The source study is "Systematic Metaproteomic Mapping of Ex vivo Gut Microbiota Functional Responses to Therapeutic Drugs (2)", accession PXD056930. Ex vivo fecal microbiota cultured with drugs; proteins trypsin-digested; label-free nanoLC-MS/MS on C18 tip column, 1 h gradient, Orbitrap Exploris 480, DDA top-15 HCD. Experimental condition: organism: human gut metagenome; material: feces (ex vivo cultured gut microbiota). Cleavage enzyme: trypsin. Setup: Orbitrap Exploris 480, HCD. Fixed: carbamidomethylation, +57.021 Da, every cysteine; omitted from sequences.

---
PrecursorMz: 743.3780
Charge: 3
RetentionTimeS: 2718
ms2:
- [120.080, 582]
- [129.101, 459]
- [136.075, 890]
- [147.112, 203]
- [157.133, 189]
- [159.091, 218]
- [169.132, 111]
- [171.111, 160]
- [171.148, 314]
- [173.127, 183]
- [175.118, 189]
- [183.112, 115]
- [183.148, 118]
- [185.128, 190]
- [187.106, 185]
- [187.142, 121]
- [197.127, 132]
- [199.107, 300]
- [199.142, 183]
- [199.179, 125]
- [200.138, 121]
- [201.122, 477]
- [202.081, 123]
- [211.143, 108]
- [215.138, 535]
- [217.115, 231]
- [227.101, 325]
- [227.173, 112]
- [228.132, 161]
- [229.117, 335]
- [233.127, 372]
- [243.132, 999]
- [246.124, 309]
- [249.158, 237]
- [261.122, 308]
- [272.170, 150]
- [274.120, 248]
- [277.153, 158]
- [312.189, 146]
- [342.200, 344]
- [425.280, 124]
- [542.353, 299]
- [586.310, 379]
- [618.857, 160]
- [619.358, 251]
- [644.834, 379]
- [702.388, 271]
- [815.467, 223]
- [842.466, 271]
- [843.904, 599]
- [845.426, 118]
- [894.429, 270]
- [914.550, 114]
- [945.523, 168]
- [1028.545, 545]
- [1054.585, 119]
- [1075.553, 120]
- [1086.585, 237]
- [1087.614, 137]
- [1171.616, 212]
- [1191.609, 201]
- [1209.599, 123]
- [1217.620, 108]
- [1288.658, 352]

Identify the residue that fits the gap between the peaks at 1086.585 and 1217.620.
They sit 131.035 apart, and that matches methionine (M) (residue mass 131.040).

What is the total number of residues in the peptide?
It contains 20 residues.

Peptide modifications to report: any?
None to report.

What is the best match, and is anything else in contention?
LEVVTPEENMGDVIGDLNKR - 0.99

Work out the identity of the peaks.
175.118 is y(1) | 215.138 is a(2) | 243.132 is b(2) | 342.200 is b(3) | 702.388 is y(6) | 815.467 is y(7) | 843.904 is y(15)(2+) | 894.429 is y(16)(2+) | 1086.585 is y(10) | 1217.620 is y(11)

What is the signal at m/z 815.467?
The annotation at m/z 815.467 is y(7), which stands for the last 7 residues (IGDLNKR), charge 1+.

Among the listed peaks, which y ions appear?
y1, y6, y7, y10, y11, y15 and y16.

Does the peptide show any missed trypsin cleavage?
Yes; the enzyme missed 1, after K19.

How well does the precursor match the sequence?
Calculation gives m/z 743.3791, hence an error of -1.5 ppm.